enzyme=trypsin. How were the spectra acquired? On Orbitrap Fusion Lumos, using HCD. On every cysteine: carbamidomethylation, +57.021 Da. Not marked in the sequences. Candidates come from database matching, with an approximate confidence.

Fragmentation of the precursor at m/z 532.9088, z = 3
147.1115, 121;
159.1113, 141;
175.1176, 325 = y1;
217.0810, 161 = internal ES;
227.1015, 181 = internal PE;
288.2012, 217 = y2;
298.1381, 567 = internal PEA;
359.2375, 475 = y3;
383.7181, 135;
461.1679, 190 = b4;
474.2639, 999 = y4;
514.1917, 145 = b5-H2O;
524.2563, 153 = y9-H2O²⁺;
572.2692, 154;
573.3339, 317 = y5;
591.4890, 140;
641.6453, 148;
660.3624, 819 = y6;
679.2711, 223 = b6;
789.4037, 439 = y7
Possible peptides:
- M[+15.9949]SPEAFEESVDAIR - confident, 99%
Mass error: -5.7 ppm
Explained intensity: 86%
Observed mass: 1595.705 Da